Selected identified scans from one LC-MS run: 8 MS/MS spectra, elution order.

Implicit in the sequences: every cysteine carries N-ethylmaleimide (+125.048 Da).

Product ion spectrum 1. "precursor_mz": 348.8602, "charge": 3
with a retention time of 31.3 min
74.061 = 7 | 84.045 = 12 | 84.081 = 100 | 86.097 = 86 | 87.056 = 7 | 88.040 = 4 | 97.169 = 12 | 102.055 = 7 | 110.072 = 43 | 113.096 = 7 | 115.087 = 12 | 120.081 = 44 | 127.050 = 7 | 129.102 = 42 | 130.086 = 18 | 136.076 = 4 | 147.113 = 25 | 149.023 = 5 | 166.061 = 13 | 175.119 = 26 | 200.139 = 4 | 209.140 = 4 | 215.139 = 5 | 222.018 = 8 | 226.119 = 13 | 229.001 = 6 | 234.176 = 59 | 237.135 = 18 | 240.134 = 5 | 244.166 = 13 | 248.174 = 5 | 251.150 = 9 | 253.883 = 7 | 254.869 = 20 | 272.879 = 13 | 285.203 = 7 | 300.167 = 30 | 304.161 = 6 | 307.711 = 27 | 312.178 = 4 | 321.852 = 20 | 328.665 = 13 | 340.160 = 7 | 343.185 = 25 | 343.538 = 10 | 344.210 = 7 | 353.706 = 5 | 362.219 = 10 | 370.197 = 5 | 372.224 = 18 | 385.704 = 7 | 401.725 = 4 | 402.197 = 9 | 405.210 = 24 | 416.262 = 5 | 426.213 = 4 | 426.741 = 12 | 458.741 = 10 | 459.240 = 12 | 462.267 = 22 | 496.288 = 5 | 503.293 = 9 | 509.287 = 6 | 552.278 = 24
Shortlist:
  KLHFM(+15.99)PQK	very strong, 99%
Formula: C48H77N13O11S
Calculated mass: 1043.5586 Da
Explained peaks: 74.061: y1²⁺ | 84.045: immonium Q-NH3 | 84.081: immonium K-NH3 | 86.097: immonium L/I | 110.072: immonium H | 120.081: immonium F | 129.102: y1-H2O | 130.086: y1-NH3 | 147.113: y1 | 328.665: b5-NH3²⁺ | 343.185: prec-NH3³⁺ | 362.219: b3-NH3 | 370.197: y6-CH4SO²⁺ | 372.224: y3 | 385.704: b6²⁺ | 402.197: y6²⁺ | 426.741: y7-CH4SO²⁺ | 458.741: y7²⁺ | 459.240: y7²⁺ 13C | 509.287: b4-NH3

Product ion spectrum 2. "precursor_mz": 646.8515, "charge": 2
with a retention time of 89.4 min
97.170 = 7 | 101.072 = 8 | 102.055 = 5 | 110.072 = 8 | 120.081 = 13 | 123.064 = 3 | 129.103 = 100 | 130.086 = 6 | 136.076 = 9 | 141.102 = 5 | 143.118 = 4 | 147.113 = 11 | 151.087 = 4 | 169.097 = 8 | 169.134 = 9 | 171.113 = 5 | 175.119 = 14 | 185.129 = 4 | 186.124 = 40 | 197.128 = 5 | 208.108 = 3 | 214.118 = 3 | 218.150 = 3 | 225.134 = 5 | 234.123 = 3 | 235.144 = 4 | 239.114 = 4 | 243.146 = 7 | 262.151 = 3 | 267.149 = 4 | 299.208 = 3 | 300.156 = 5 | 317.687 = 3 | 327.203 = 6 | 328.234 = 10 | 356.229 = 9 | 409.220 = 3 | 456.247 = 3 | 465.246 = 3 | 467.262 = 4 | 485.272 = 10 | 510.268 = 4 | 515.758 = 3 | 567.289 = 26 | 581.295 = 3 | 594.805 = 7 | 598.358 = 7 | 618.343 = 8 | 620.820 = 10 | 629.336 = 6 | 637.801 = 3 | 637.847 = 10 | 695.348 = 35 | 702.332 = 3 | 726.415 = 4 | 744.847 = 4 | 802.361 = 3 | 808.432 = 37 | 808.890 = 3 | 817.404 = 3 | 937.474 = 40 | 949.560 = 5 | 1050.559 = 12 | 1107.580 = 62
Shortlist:
  GKGLEIQGTFSR	very strong, 99%
Formula: C56H93N17O18
Calculated mass: 1291.6884 Da
Explained peaks: 101.072: immonium Q | 102.055: immonium E | 120.081: immonium F | 143.118: int GL-CO | 169.097: b2-NH3 | 171.113: int GL | 175.119: y1 | 186.124: b2 | 225.134: b3-H2O | 243.146: b3 | 262.151: y2 | 299.208: int KGL | 300.156: int GLE | 328.234: a4 | 356.229: b4 | 409.220: y3 | 467.262: b5-H2O | 485.272: b5 | 510.268: y4 | 567.289: y5 | 598.358: b6 | 618.343: y11²⁺ | 637.847: prec-H2O²⁺ | 695.348: y6 | 726.415: b7 | 808.432: y7 | 937.474: y8 | 1050.559: y9 | 1107.580: y10

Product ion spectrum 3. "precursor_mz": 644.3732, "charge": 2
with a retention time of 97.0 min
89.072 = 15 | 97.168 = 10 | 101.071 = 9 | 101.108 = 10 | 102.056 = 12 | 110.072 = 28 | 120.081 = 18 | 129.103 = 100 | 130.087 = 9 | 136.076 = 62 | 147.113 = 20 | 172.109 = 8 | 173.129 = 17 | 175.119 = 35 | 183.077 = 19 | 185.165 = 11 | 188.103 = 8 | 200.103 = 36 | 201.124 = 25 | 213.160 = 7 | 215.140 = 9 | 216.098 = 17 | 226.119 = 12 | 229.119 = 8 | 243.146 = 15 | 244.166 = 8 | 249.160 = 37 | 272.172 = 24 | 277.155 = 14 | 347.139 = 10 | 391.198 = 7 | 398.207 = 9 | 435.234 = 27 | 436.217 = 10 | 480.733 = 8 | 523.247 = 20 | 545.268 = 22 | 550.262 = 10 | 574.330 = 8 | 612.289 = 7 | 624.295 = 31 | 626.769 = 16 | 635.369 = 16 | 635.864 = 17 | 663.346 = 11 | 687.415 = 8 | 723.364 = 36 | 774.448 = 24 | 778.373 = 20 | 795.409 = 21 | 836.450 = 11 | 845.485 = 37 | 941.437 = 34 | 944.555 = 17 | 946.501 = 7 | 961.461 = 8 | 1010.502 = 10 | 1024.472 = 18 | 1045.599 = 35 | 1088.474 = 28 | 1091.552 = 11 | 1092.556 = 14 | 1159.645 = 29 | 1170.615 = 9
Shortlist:
  KNTVASLLAQSR	very strong, 99%
Formula: C54H98N18O18
Calculated mass: 1286.7306 Da
Explained peaks: 101.071: immonium Q | 101.108: a1 | 175.119: y1 | 226.119: b2-NH3 | 243.146: b2 | 574.330: y5 | 635.369: prec-H2O²⁺ | 635.864: prec-NH3²⁺ | 687.415: y6 | 774.448: y7 | 845.485: y8 | 944.555: y9 | 1045.599: y10 | 1159.645: y11

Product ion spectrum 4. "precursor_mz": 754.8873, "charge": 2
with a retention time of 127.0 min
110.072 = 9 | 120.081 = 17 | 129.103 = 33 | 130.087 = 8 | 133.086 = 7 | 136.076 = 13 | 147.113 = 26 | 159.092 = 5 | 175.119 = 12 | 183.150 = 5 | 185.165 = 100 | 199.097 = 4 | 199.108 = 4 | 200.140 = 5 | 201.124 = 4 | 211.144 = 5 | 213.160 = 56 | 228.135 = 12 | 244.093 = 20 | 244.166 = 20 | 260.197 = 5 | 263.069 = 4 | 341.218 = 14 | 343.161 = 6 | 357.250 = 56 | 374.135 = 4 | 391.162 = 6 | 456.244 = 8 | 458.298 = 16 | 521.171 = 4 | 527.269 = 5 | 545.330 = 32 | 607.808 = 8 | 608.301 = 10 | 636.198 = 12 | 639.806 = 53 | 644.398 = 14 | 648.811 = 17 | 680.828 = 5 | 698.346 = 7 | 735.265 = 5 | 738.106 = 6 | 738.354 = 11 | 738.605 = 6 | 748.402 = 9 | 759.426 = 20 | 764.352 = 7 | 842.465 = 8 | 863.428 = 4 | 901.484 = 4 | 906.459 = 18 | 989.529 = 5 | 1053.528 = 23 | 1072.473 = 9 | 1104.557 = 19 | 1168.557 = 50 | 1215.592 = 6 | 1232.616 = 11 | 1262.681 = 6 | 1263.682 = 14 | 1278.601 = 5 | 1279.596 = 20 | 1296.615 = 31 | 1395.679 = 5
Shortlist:
  IVQDFM(+15.99)DVSTPLK	very strong, 99%
Formula: C67H109N15O22S
Calculated mass: 1507.7592 Da
Explained peaks: 120.081: immonium F | 129.103: y1-H2O | 130.087: y1-NH3 | 147.113: y1 | 183.150: int PL-CO | 185.165: a2 | 199.108: int TP | 200.140: int VQ-CO | 211.144: int PL | 213.160: b2 | 228.135: int VQ | 244.093: int QD | 260.197: y2 | 263.069: int M(+15.99)D | 341.218: b3 | 343.161: int VQD | 357.250: y3 | 391.162: int QDF | 456.244: b4 | 458.298: y4 | 527.269: y9²⁺ | 545.330: y5 | 639.806: y11-H2O²⁺ | 644.398: y6 | 648.811: y11²⁺ | 698.346: y12²⁺ | 759.426: y7 | 842.465: y8-CH4SO | 906.459: y8 | 989.529: y9-CH4SO | 1053.528: y9 | 1104.557: y10-CH4SO | 1168.557: y10 | 1232.616: y11-CH4SO | 1278.601: y11-H2O | 1279.596: y11-NH3 | 1296.615: y11 | 1395.679: y12

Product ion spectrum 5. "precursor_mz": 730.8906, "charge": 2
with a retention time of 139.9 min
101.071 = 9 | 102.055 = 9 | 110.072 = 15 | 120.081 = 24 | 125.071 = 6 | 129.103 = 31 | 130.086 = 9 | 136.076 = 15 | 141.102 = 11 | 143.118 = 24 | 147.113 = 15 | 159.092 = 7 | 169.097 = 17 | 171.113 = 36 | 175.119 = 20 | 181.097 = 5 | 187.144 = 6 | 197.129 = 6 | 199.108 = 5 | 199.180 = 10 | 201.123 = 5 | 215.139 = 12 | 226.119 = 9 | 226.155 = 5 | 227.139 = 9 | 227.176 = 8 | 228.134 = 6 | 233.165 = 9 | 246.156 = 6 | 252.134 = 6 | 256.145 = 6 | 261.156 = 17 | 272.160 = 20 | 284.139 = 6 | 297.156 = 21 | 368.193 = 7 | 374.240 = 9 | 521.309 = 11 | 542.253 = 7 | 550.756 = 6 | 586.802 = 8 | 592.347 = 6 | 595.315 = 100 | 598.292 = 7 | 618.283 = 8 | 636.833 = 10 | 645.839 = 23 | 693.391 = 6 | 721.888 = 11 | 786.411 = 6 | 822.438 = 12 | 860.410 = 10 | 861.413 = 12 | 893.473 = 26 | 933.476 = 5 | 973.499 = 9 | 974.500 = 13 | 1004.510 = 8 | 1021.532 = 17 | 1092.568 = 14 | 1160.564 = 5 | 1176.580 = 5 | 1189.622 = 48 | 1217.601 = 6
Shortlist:
  GLTPAQAETAFLNK	very strong, 99%
Formula: C65H105N17O21
Calculated mass: 1459.7671 Da
Explained peaks: 101.071: immonium Q | 102.055: immonium E | 120.081: immonium F | 129.103: y1-H2O | 130.086: y1-NH3 | 141.102: int PA-CO | 143.118: a2 | 147.113: y1 | 169.097: int PA | 171.113: b2 | 181.097: int TP-H2O | 187.144: int LT-CO | 197.129: int LT-H2O | 199.108: int TP | 215.139: int LT | 228.134: int LN | 261.156: y2 | 272.160: b3 | 297.156: int PAQ | 368.193: int PAQA | 374.240: y3 | 521.309: y4 | 586.802: y11-NH3²⁺ | 592.347: y5 | 595.315: y11²⁺ | 636.833: y12-H2O²⁺ | 645.839: y12²⁺ | 693.391: y6 | 721.888: prec-H2O²⁺ | 822.438: y7 | 893.473: y8 | 1004.510: y9-NH3 | 1021.532: y9 | 1092.568: y10 | 1189.622: y11

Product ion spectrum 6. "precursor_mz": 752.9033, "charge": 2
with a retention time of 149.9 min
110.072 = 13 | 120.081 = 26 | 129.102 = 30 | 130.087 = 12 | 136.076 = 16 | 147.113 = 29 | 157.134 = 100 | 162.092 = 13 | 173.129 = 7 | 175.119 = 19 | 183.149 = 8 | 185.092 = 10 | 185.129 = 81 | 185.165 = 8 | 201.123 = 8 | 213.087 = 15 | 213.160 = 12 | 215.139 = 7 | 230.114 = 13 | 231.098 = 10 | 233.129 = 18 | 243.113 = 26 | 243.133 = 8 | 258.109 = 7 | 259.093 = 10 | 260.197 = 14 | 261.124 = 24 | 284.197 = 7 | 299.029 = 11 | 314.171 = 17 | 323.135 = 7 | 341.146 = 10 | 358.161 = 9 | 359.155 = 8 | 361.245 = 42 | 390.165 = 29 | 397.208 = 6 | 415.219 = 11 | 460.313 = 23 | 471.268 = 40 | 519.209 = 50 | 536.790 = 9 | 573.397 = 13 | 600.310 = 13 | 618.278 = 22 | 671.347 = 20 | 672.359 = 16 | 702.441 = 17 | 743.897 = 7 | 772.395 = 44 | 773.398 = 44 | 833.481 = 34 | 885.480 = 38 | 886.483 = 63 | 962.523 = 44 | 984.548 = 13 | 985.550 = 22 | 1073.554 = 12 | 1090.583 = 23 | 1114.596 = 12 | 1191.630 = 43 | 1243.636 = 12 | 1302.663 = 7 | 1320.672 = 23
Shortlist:
  ALETQEMEIVTLK	very strong, 99%
Formula: C65H113N15O23S
Calculated mass: 1503.7854 Da
Explained peaks: 129.102: y1-H2O | 130.087: y1-NH3 | 147.113: y1 | 157.134: a2 | 173.129: int VT-CO | 185.129: b2 | 185.165: int IV-CO | 201.123: int VT | 213.087: int ET-H2O | 213.160: int IV | 215.139: int TL | 230.114: int TQ | 231.098: int ET | 243.133: int LE | 258.109: int QE | 260.197: y2 | 314.171: b3 | 341.146: int ETQ-H2O | 359.155: int ETQ | 361.245: y3 | 397.208: b4-H2O | 415.219: b4 | 460.313: y4 | 536.790: y9-H2O²⁺ | 573.397: y5 | 702.441: y6 | 743.897: prec-H2O²⁺ | 833.481: y7 | 962.523: y8 | 1073.554: y9-NH3 | 1090.583: y9 | 1191.630: y10 | 1302.663: y11-H2O | 1320.672: y11

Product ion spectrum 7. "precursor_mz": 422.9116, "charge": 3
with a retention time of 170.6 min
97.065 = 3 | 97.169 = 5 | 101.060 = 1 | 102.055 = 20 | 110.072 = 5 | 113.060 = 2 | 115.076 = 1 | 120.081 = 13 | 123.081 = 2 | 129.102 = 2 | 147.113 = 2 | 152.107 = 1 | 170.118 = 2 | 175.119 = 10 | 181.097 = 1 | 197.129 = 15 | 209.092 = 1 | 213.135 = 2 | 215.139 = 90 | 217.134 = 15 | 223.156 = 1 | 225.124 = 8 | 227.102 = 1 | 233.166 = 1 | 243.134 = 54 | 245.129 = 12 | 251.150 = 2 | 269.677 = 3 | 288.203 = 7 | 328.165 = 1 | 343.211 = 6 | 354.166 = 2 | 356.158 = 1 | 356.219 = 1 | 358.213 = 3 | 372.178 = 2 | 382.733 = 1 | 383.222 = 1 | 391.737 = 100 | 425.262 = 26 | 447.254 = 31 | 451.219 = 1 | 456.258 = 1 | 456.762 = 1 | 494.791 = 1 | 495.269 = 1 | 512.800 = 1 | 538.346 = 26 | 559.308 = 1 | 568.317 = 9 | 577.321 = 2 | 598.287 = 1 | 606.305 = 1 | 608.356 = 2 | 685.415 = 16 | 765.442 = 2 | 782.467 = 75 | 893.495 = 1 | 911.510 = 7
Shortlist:
  IELEPFLHLR	very strong, 99%
Formula: C60H95N15O15
Calculated mass: 1265.7132 Da
Explained peaks: 102.055: immonium E | 110.072: immonium H | 120.081: immonium F | 175.119: y1 | 209.092: int EP-H2O | 213.135: y3²⁺ | 215.139: a2 | 217.134: int PF-CO | 223.156: int LH-CO | 225.124: b2-H2O | 227.102: int EP | 243.134: b2 | 245.129: int PF | 251.150: int LH | 269.677: y4²⁺ | 288.203: y2 | 343.211: y5²⁺ | 354.166: int ELE-H2O | 356.219: b3 | 358.213: int PFL | 372.178: int ELE | 383.222: y6-NH3²⁺ | 391.737: y6²⁺ | 425.262: y3 | 447.254: y7-H2O²⁺ | 456.258: y7²⁺ | 456.762: y7²⁺ 13C | 495.269: int PFLH | 512.800: y8²⁺ | 538.346: y4 | 568.317: y9-H2O²⁺ | 577.321: y9²⁺ | 608.356: int PFLHL | 685.415: y5 | 765.442: y6-NH3 | 782.467: y6 | 893.495: y7-H2O | 911.510: y7

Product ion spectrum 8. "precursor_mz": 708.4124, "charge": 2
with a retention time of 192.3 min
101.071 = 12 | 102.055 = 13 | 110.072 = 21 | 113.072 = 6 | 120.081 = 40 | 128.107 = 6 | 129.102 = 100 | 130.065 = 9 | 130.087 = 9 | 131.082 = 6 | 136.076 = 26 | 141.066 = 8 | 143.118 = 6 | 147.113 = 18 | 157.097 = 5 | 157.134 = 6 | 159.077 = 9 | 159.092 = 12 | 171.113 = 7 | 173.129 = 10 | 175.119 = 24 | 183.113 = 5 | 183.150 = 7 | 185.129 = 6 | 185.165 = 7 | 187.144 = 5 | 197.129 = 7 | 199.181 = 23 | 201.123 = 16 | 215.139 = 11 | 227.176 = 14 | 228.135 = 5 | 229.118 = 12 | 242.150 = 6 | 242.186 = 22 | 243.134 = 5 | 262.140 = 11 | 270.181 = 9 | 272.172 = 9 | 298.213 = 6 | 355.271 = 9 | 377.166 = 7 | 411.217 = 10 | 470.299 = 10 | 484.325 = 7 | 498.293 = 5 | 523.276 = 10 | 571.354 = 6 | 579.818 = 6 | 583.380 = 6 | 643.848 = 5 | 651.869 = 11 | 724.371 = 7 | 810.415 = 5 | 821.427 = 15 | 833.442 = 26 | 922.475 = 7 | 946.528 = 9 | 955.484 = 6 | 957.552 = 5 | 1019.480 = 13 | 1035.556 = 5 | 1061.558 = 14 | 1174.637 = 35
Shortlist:
  LKLDLPFIVDDK	very strong, 99%
Formula: C67H110N14O19
Calculated mass: 1414.8072 Da
Explained peaks: 120.081: immonium F | 129.102: y1-H2O | 130.087: y1-NH3 | 147.113: y1 | 242.186: b2 | 262.140: y2 | 355.271: b3 | 377.166: y3 | 470.299: b4 | 583.380: b5 | 651.869: y11²⁺ | 833.442: y7 | 946.528: y8 | 1061.558: y9 | 1174.637: y10

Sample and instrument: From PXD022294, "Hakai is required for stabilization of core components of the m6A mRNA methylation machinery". organism=Drosophila melanogaster. The peptides come from proteins digested with trypsin. Setup: Q Exactive Plus, HCD.